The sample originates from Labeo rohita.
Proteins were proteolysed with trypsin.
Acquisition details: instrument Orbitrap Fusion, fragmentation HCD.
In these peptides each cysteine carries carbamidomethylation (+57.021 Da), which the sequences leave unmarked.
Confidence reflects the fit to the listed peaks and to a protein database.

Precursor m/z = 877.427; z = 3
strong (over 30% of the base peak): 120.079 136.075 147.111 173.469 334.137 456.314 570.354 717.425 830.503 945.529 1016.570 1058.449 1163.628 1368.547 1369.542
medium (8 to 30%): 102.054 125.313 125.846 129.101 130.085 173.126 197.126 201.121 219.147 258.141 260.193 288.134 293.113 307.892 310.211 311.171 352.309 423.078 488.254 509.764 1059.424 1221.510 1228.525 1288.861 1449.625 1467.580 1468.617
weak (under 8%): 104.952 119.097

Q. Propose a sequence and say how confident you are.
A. TVGMVAGDEESYEVFADLFNPVIK
Conf.: very high, 99%

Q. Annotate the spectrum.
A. immonium E = 102.05, immonium F = 120.08, y1-H2O = 129.10, y1-NH3 = 130.09, immonium Y = 136.08, y1 = 147.11, a2 = 173.13, int PV = 197.13, b2 = 201.12, b3 = 258.14, y2 = 260.19, int VGM = 288.13, int PVI = 310.21, int FAD = 334.14, y4 = 456.31, b5 = 488.25, y5 = 570.35, y6 = 717.43, y7 = 830.50, y8 = 945.53, y9 = 1016.57, b11-H2O = 1058.45, y10 = 1163.63, b12-H2O = 1221.51, b13 = 1368.55, b13 iso1 = 1369.54, b14-H2O = 1449.63